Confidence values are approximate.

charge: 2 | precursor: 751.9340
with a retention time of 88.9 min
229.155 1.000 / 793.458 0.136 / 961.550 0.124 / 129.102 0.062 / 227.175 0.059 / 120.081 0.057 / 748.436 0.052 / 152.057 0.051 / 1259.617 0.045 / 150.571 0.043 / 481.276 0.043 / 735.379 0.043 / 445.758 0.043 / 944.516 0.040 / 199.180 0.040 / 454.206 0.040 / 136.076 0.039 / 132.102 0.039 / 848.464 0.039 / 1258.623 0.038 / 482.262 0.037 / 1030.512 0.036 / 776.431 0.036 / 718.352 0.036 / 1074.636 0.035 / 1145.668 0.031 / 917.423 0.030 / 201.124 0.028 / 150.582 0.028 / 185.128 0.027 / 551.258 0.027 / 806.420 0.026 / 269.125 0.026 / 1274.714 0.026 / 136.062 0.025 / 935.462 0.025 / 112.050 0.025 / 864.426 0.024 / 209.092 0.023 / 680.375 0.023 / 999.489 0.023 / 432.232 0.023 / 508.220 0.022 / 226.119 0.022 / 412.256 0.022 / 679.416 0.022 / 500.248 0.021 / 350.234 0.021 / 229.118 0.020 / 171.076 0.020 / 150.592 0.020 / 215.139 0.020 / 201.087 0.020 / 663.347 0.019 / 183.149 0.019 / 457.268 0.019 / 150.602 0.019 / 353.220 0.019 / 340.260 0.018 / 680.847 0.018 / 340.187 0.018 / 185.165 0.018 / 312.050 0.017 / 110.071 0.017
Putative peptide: ILIAGGPGNPALAEPL
Reliability: secure, 99%
Error: +2.0 ppm
Intensity explained: 57%
Bonds covered: 9 of 15
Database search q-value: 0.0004
Organism: Homo sapiens
Observed mass: 1501.853 Da
Peaks accounted for: 132.102: y1, 185.128: IA internal, 199.180: a2, 201.087: AE internal, 227.175: b2, 229.155: y2, 269.125: PGN internal, 340.187: y3-18, 340.260: b3, 353.220: PALA internal, 482.262: PALAE internal, 679.416: b8, 776.431: b9-17, 793.458: b9, 944.516: b11-17, 961.550: b11, 1074.636: b12, 1145.668: b13, 1274.714: b14

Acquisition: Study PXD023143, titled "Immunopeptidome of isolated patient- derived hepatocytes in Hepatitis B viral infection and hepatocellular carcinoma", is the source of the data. The sample is from Homo sapiens. The spectra come from peptides that were not subjected to protease digestion. MS instrument: Orbitrap Fusion Lumos | fragmentation: HCD.